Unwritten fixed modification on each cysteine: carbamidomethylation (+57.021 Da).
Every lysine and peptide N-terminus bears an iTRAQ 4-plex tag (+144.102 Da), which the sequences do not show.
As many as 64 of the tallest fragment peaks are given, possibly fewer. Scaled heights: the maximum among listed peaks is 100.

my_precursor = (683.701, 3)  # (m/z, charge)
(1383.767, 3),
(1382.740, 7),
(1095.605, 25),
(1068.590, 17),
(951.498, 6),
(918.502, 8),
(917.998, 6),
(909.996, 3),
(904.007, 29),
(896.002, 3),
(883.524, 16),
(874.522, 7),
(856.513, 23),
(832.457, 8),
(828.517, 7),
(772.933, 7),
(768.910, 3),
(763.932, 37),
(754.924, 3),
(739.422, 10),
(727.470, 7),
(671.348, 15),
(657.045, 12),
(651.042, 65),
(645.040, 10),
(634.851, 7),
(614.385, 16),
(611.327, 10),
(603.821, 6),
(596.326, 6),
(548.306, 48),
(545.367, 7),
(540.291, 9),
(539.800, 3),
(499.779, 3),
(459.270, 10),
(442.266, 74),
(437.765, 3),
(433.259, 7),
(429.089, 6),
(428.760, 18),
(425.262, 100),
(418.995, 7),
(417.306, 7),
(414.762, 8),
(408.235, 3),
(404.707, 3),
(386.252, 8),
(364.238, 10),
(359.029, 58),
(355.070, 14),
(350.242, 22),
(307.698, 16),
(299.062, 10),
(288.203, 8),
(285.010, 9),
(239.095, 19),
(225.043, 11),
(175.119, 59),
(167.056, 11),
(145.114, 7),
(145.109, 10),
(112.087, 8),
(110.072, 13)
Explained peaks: y1 = 175.119, y2 = 288.203, y3 = 425.262, y4 = 540.291, y5 = 611.327, y6 = 883.524, y6(2+) = 442.266, y7(2+) = 499.779, y8 = 1095.605, y8(2+) = 548.306, b1 = 417.306, b2 = 545.367, y3-NH3 = 408.235, y6-H2O(2+) = 433.259, y9-H2O(2+) = 603.821, b3-H3PO4 = 614.385, b3-H3PO4(2+) = 307.698, b4-H3PO4 = 727.470, b4-H3PO4(2+) = 364.238, b5-H3PO4 = 856.513, b5-H3PO4(2+) = 428.760, b7-H3PO4 = 1068.590, b10-H3PO4(2+) = 763.932, b11-H3PO4(2+) = 832.457, precursor-H3PO4(3+) = 651.042, internal DKA = 459.270, internal KADH = 596.326, internal PDKAD = 671.348, imm. H = 110.072, imm. R-NH3 = 112.087, whole tag = 145.109
Call: KQS[Phospho]LEPDKADHIR
Assignment confidence: 99%
PTMs: phosphorylation on S3
Monoisotopic mass: 2048.0781 Da
Backbone bonds with an ion: 10 of 12
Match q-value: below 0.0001
Source protein: Microtubule-associated protein 9 (Map9, Q3TRR0)
Position in protein: 412-424
Species: Mus musculus
Stretches of unproven order: S3-E5

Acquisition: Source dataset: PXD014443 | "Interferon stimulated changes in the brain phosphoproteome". Sampled organism(s): Mus musculus. Recorded for this sample: material: primary astrocytes; extract: singly phosphorylated peptides; fraction: 2. Digestion enzyme: trypsin. Data were collected on Q Exactive.